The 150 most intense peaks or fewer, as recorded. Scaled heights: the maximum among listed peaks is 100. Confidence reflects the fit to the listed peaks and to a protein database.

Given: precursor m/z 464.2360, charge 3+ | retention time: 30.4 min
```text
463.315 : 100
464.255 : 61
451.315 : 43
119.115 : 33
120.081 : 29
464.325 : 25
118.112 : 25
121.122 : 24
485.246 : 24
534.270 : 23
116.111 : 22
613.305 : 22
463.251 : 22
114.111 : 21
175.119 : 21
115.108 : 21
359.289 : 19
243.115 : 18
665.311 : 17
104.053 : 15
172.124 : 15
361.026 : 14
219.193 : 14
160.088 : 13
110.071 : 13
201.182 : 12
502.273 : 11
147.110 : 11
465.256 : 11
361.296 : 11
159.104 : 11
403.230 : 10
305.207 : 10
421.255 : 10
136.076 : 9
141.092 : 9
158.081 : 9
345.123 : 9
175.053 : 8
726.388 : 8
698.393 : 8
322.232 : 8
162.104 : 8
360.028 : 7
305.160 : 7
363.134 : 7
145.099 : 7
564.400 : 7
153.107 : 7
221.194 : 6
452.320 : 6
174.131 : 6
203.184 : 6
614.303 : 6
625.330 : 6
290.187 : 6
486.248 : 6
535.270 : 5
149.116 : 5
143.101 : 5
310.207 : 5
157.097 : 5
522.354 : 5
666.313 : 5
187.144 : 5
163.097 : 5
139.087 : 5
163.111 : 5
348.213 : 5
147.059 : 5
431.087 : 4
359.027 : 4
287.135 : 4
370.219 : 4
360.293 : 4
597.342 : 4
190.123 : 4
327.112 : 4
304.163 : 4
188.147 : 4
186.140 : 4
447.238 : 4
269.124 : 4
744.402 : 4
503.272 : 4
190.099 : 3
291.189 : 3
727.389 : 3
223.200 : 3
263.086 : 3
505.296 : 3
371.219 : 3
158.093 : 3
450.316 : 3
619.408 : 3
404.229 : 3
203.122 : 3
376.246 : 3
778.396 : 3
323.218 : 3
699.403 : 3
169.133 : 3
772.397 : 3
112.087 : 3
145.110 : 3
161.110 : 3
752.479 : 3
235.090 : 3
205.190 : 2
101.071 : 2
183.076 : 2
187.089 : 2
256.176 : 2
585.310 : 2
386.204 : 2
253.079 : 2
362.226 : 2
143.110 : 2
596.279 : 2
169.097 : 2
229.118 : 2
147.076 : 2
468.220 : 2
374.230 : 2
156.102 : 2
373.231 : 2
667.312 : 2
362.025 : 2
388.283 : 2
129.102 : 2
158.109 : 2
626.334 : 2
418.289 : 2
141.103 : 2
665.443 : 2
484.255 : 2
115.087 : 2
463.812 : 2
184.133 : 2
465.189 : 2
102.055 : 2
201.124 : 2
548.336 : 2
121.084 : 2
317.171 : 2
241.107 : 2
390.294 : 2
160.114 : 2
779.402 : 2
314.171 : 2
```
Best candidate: RVNDQLMMVER
Certainty: 99%
Theoretical neutral mass: 1389.6857 Da; Bond coverage: 9 of 10; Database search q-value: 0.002; Neutral mass: 1389.686 Da; Order taken from the database: R1-V2
Explained peaks: 101.07 is imm. Q | 102.06 is imm. E | 104.05 is imm. M | 112.09 is imm. R-NH3 | 114.11 is reporter ion | 115.11 is reporter ion | 116.11 is reporter ion | 118.11 is reporter ion | 119.12 is reporter ion | 121.12 is reporter ion | 158.09 is y(1)-NH3 | 175.12 is y(1) | 256.18 is b(2) | 287.14 is y(2)-NH3 | 304.16 is y(2) | 370.22 is b(3) | 386.20 is y(3)-NH3 | 403.23 is y(3) | 404.23 is y(3) iso1 | 468.22 is b(4)-NH3 | 485.25 is b(4) | 486.25 is b(4) iso1 | 534.27 is y(4) | 535.27 is y(4) iso1 | 585.31 is a(5) | 596.28 is b(5)-NH3 | 613.31 is b(5) | 614.30 is b(5) iso1 | 665.31 is y(5) | 666.31 is y(5) iso1 | 667.31 is y(5) iso2 | 698.39 is a(6) | 699.40 is a(6) iso1 | 726.39 is b(6) | 727.39 is b(6) iso1 | 778.40 is y(6) | 779.40 is y(6) iso1

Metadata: The sample was sourced from Penaeus vannamei. Experimental condition: material: hepatopancreas; treatment: white spot syndrome virus infection; time: 12 h post infection. Proteolysis was carried out with trypsin. The mass spectrometer used for acquisition was Q Exactive HF.